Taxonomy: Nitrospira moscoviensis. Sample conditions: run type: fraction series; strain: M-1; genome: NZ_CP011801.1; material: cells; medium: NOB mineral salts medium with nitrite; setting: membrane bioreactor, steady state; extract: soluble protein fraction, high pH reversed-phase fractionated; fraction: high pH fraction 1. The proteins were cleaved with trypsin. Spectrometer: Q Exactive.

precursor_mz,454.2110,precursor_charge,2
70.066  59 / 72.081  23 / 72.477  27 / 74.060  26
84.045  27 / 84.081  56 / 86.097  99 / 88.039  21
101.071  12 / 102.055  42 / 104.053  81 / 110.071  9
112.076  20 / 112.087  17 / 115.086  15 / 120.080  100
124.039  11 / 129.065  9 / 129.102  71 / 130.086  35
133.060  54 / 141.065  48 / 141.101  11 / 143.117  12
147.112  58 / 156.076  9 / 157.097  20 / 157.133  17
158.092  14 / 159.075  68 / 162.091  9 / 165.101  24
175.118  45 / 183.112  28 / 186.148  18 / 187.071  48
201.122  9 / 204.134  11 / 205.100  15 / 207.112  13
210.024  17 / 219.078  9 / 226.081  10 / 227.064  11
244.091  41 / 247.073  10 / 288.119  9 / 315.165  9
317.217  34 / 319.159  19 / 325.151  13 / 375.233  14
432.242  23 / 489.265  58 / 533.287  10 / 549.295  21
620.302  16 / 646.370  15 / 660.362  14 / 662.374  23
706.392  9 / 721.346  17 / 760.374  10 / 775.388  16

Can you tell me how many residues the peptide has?
The peptide has 9 residues.

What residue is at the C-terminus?
Lysine (K).

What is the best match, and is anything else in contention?
GETMGN(+0.98)GLK
Conf.: very high, 99%

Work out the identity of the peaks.
y1 = 147.112; y3 = 317.217; y4 = 432.242; y5 = 489.265; y6 = 620.302; y7 = 721.346; b2 = 187.071; b3 = 288.119; y1-H2O = 129.102; y1-NH3 = 130.086; a2 = 159.075; imm T = 74.060; imm E-H2O = 84.045; imm K-NH3 = 84.081; imm L/I = 86.097; imm E = 102.055; imm M = 104.053

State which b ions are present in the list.
b2 and b3.

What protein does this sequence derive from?
Histidine biosynthesis bifunctional protein HisIE (hisI, A0A0K2G8U1), residues 2 to 10.